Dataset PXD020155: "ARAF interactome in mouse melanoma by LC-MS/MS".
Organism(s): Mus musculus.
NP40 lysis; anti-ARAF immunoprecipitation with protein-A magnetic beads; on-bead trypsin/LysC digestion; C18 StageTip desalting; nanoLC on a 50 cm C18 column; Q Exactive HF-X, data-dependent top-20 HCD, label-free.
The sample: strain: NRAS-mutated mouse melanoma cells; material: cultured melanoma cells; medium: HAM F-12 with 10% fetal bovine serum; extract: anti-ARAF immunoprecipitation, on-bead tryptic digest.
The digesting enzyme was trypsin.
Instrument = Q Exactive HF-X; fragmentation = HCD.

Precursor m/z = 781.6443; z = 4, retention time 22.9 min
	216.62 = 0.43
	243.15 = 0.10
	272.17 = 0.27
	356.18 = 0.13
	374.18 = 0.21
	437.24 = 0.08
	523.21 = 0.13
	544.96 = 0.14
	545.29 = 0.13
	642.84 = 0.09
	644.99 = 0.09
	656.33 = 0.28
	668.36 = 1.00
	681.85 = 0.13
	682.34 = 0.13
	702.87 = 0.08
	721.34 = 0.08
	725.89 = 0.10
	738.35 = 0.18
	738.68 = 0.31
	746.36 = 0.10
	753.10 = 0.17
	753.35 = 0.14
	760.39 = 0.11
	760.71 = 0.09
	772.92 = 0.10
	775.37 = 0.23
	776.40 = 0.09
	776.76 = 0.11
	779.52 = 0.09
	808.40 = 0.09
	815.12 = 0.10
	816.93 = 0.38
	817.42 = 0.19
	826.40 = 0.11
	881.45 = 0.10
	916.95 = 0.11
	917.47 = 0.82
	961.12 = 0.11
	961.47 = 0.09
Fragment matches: [(243.15, "b3"), (272.17, "y2"), (356.18, "b4-H2O"), (374.18, "b4"), (544.96, "y16(3+)"), (642.84, "y12(2+)"), (682.34, "b8"), (702.87, "y13-NH3(2+)"), (746.36, "b18(2+)"), (816.93, "y16(2+)"), (917.47, "y30(3+)")]
Shortlist: {"GGKMPGGPKPGGGPGMGAPGGHPKPPHRGGGEPR": "60%", "something unlisted": "40%"}
Precursor neutral mass: 3122.548 Da